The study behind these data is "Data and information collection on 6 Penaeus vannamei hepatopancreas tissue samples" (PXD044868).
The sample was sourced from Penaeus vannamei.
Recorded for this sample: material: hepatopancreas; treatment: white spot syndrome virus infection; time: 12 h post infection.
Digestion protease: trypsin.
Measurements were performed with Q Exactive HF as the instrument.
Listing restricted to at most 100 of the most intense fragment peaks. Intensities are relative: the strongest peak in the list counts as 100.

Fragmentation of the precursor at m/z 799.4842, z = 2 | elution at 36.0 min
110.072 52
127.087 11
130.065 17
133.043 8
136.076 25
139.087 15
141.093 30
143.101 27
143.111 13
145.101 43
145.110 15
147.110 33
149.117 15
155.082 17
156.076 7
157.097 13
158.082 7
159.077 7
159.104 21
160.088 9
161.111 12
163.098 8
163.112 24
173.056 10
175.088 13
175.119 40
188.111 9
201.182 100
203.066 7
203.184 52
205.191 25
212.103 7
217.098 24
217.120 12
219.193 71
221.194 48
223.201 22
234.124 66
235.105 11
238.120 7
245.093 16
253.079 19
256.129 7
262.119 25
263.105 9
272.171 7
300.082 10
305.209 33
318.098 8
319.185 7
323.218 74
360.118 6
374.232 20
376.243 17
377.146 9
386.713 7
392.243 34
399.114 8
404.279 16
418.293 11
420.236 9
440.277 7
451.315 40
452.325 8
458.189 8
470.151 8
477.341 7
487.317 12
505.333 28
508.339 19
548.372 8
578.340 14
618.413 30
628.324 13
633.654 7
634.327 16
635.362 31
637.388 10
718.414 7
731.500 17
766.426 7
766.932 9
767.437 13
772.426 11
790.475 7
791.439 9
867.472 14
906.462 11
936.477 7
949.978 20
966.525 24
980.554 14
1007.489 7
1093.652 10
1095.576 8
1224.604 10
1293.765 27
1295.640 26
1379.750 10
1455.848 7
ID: [iTRAQ8plex]-SIILTEEGK[iTRAQ8plex] (90%)
Modifications: an iTRAQ 8-plex tag on the N-terminus and an iTRAQ 8-plex tag on K9; Elemental formula: C57[13C]14H124N16[15N]2O22; Error: -0.6 ppm; Matched intensity: 14%; Bond coverage: 8 of 8; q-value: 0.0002; Protein match: RCC1-like domain-containing protein (C7M84_020022, A0A423SDC0); Location: 128-136; Species: Penaeus vannamei; Precursor neutral mass: 1596.954 Da; Specificity: one end was not made by the enzyme
Interpreted peaks:
- 392.243: b1
- 451.315: y1
- 477.341: a2
- 487.317: b2-H2O
- 505.333: b2
- 508.339: y2
- 618.413: b3
- 637.388: y3
- 731.500: b4
- 766.426: y4
- 790.475: parent-H2O²⁺
- 867.472: y5
- 980.554: y6
- 1093.652: y7